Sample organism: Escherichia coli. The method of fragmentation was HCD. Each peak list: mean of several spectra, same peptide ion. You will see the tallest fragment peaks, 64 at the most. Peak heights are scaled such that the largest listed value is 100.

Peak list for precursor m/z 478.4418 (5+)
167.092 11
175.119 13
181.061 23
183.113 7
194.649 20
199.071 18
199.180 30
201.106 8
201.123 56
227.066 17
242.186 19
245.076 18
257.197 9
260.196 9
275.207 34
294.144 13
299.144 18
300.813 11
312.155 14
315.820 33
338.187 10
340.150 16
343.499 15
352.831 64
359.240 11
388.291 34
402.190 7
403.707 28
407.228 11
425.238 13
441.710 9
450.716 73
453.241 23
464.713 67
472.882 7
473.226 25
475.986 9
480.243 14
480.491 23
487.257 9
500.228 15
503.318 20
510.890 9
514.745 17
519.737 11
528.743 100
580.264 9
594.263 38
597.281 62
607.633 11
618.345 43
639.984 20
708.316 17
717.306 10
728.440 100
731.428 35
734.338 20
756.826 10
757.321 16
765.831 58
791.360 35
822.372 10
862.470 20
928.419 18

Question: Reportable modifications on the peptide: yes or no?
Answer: None to report.

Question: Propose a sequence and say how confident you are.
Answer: EDLIPMRPDHGHQMLDDLKK
Reliability: very high

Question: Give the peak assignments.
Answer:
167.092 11 ?
175.119 13 ?
181.061 23 ?
183.113 7 ?
194.649 20 y3++
199.071 18 ?
199.180 30 ?
201.106 8 ?
201.123 56 ?
227.066 17 b2-H2O+
242.186 19 ?
245.076 18 b2+
257.197 9 y2-H2O+
260.196 9 ?
275.207 34 y2+
294.144 13 ?
299.144 18 ?
300.813 11 ?
312.155 14 ?
315.820 33 ?
338.187 10 ?
340.150 16 b3-H2O+
343.499 15 ?
352.831 64 ?
359.240 11 ?
388.291 34 y3+
402.190 7 ?
403.707 28 ?
407.228 11 ?
425.238 13 ?
441.710 9 ?
450.716 73 ?
453.241 23 ?
464.713 67 ?
472.882 7 ?
473.226 25 ?
475.986 9 ?
480.243 14 ?
480.491 23 ?
487.257 9 y8-NH3++
500.228 15 internal MRPD
503.318 20 y4+
510.890 9 ?
514.745 17 ?
519.737 11 ?
528.743 100 ?
580.264 9 ?
594.263 38 ?
597.281 62 internal PMRPD
607.633 11 y15+++
618.345 43 y5+
639.984 20 y16+++
708.316 17 ?
717.306 10 ?
728.440 100 ?
731.428 35 y6+
734.338 20 internal PMRPDH
756.826 10 ?
757.321 16 ?
765.831 58 ?
791.360 35 ?
822.372 10 ?
862.470 20 y7+
928.419 18 ?

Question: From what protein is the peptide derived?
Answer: Mannonate dehydratase (uxuA, P24215), residues 343 to 362.

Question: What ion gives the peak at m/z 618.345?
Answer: The signal at m/z 618.345 is annotated y5+: the last 5 residues (DDLKK), charge 1+.

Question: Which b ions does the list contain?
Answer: b2.